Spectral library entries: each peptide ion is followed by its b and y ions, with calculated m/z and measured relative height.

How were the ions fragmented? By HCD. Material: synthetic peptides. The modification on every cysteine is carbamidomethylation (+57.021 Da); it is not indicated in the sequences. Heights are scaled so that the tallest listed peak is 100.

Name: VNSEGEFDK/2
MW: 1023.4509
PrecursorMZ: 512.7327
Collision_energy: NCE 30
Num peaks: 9
147.113 14 y1
214.119 29 b2
262.140 8 y2
301.151 6 b3
409.208 15 y3
595.272 47 y5
724.315 16 y6
811.347 100 y7
925.390 58 y8

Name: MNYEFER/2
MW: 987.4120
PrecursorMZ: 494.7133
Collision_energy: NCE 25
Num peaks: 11
175.119 9 y1
246.091 51 b2
304.162 7 y2
372.172 7 y5++
409.154 7 b3
429.193 3 y6++
451.230 47 y3
538.197 2 b4
580.273 40 y4
743.336 100 y5
857.379 61 y6

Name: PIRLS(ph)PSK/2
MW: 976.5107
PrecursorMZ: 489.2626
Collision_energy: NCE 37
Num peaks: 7
147.113 100 y1
211.144 8 b2
234.145 25 y2
331.198 37 y3
367.245 32 b3
480.329 7 b4
767.381 6 y6

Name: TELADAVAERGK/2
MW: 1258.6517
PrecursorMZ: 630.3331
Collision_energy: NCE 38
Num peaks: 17
204.134 2 y2
231.098 100 b2
344.182 17 b3
360.235 8 y3
365.714 2 y7++
415.219 2 b4
423.227 2 y8++
458.746 3 y9++
489.278 5 y4
515.288 3 y10++
530.246 1 b5
560.315 24 y5
659.383 16 y6
730.421 29 y7
845.448 27 y8
916.485 27 y9
1029.569 15 y10

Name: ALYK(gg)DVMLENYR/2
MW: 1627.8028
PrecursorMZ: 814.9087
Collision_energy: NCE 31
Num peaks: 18
175.119 6 y1
185.128 9 b2
338.182 4 y2
452.225 15 y3
581.268 23 y4
590.330 7 b4
641.316 18 y9++
694.352 33 y5
705.357 7 b5
722.848 41 y10++
779.390 4 y11++
804.425 5 b6
825.392 50 y6
924.461 36 y7
935.466 3 b7
1039.488 100 y8
1281.626 24 y9
1444.689 13 y10

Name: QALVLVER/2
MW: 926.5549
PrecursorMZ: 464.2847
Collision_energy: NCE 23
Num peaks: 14
175.119 5 y1
200.103 15 b2
258.661 2 y4++
304.162 14 y2
308.195 6 y5++
313.187 14 b3
364.737 6 y6++
403.230 37 y3
412.255 5 b4
516.314 100 y4
525.340 1 b5
615.382 37 y5
728.466 38 y6
799.504 6 y7

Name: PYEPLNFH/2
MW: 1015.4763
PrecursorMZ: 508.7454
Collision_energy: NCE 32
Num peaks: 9
156.077 100 y1
261.123 75 b2
303.145 41 y2
390.166 35 b3
417.188 33 y3
530.272 10 y4
627.325 94 y5
756.367 9 y6
919.431 16 y7

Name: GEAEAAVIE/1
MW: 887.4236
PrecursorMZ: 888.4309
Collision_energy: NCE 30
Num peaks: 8
148.060 15 y1
187.071 25 b2
258.108 64 b3
261.145 27 y2
387.151 24 b4
458.188 41 b5
529.225 100 b6
628.294 45 b7

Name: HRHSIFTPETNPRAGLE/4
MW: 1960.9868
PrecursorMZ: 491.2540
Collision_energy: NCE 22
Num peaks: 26
148.060 100 y1
261.145 6 y2
316.175 4 b5++
321.682 26 y6++
326.175 3 b8+++
369.189 4 b9+++
378.704 4 y7++
389.709 6 b6++
402.872 6 b10+++
429.227 9 y8++
431.226 22 b3
440.233 61 b7++
525.271 8 b13+++
545.304 4 y5
548.950 5 b14+++
553.281 86 b9++
567.957 28 b15+++
603.804 27 b10++
605.652 70 b16+++
642.357 91 y6
660.826 10 b11++
756.400 14 y7
778.411 4 b6
851.432 7 b15++
857.448 7 y8
879.458 7 b7

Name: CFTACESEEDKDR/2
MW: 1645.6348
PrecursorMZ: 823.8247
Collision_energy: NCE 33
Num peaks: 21
175.119 32 y1
290.146 11 y2
308.106 73 b2
409.154 72 b3
418.241 48 y3
480.191 9 b4
533.268 19 y4
584.233 19 y9++
619.751 16 y10++
640.222 4 b5
662.310 21 y5
670.275 47 y11++
743.809 11 y12++
791.353 17 y6
878.385 65 y7
1007.428 52 y8
1167.458 97 y9
1238.495 83 y10
1339.543 100 y11
1472.530 4 b12
1486.611 3 y12

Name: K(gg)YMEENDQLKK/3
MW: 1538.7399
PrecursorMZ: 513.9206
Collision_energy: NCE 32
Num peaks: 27
136.074 18 Imm-Y
147.113 56 y1
258.679 13 y4++
275.208 41 y2
316.192 13 y5++
373.214 24 y6++
388.292 27 y3
406.208 34 b2
437.735 12 y7++
455.192 3 b6++
502.256 29 y8++
512.706 4 b7++
516.350 36 y4
537.249 42 b3
567.777 100 y9++
631.377 54 y5
649.308 99 y10++
666.292 31 b4
745.420 56 y6
795.334 20 b5
874.463 43 y7
909.377 5 b6
1003.505 52 y8
1024.404 4 b7
1134.546 30 y9
1152.463 5 b8
1297.609 8 y10